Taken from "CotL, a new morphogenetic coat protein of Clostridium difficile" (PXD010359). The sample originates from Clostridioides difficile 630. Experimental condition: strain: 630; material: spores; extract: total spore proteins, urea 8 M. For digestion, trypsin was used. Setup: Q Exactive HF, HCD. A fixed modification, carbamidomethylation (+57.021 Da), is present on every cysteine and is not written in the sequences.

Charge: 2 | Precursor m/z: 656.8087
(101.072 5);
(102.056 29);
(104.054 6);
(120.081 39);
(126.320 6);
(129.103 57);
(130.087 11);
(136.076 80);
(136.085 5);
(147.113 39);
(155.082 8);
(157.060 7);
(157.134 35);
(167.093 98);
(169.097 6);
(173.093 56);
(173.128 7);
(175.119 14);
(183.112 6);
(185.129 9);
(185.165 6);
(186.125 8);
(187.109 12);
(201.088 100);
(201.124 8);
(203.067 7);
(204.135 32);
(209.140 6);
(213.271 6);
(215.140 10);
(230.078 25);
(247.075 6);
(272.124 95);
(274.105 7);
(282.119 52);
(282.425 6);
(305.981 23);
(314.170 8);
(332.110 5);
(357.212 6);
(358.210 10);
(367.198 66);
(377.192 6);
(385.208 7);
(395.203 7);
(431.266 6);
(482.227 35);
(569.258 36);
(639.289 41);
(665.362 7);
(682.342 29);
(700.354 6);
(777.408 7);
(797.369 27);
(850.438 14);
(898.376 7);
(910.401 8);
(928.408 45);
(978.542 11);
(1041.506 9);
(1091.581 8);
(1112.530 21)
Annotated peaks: y1 +K at 147.11 | y2 +G at 204.14 | y3 +Y at 367.20 | y4 +N(+0.98) at 482.23 | y5 +S at 569.26 | y6 +L at 682.34 | y7 +D at 797.37 | y8 +M at 928.41 | y9 +I at 1041.51 | y10 +A at 1112.53 | b2 +AE at 201.09 | b3 +A at 272.12 | b4 +I at 385.21 | y1-H2O at 129.10 | y1-NH3 at 130.09 | y2-H2O at 186.13 | y2-NH3 at 187.11 | y8-H2O at 910.40 | a2 at 173.09 | a4 at 357.21 | internal AI-CO at 157.13 | internal LS-CO at 173.13 | internal LS-H2O at 183.11 | internal AI at 185.13 | internal LS at 201.12 | internal SN(+0.98) at 203.07 | internal MD at 247.08 | internal EAI at 314.17 | Imm-E at 102.06 | Imm-M at 104.05 | Imm-Y at 136.08
Possible identities:
1) AEAIMDLSN(+0.98)YGK: 99%
Theoretical neutral mass: 1311.6017 Da | Precursor mass error: +0.9 ppm | Taxon: Clostridioides difficile | Order not fixed by the main ion series: A1-E2